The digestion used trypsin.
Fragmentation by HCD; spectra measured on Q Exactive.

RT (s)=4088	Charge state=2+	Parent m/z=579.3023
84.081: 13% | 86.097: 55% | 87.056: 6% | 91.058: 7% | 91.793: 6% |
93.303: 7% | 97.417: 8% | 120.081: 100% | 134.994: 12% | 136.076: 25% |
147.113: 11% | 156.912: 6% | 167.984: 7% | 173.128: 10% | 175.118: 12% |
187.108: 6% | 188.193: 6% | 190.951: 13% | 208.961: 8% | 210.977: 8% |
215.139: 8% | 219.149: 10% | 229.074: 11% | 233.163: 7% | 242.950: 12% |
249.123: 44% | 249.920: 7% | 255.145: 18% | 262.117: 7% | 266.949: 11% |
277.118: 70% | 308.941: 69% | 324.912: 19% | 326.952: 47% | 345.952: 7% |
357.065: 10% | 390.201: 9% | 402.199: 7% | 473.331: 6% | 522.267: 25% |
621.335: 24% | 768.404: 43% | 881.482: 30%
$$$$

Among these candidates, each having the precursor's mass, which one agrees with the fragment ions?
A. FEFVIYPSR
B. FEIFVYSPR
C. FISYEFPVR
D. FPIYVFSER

It is B, FEIFVYSPR. How many b and y ions does each candidate match? 4 for A, 7 for B, 1 for C and 1 for D.

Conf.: very strong
Assigned peaks: 86.10 [Imm-L/I], 120.08 [Imm-F], 136.08 [Imm-Y], 175.12 [y1], 249.12 [a2], 255.15 [y2-17], 277.12 [b2], 390.20 [b3], 522.27 [y4], 621.34 [y5], 768.40 [y6], 881.48 [y7]